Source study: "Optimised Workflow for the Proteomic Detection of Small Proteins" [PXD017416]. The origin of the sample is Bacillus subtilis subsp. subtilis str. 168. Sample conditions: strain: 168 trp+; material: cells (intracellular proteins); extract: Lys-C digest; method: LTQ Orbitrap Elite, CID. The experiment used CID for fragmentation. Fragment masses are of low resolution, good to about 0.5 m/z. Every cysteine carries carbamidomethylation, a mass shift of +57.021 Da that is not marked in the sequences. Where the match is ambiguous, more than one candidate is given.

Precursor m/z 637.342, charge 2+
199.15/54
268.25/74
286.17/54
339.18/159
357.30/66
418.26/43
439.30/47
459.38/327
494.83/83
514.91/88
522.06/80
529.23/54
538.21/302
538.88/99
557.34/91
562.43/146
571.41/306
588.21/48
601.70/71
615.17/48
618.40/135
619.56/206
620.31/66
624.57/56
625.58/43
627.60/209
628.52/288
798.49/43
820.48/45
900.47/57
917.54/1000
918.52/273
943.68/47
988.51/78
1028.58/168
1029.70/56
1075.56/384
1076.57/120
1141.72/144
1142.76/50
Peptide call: VVSAPSTRTEIN 0.99
Molecular formula: C53H92N16O20
Explained intensity: 76%
Bonds covered: 7 of 11
From protein: Acetolactate synthase small subunit (ilvH, P37252)
Observed mass: 1272.669 Da
Termini: one end was not made by the enzyme
Stretches of unproven order: S6-R8, T9-E10
Ion assignments:
820.48 y(7)
917.54 y(8)
459.38 y(8)^2+
988.51 y(9)
494.83 y(9)^2+
1075.56 y(10)
538.21 y(10)^2+
199.15 b(2)
286.17 b(3)
357.30 b(4)
798.49 b(8)
1028.58 b(10)
514.91 b(10)^2+
1141.72 b(11)
571.41 b(11)^2+
900.47 y(8)-17
268.25 b(3)-18
339.18 b(4)-18
562.43 b(11)-18^2+
628.52 p-18^2+
918.52 y(8) isotope
1029.70 b(10) isotope
1076.57 y(10) isotope
1142.76 b(11) isotope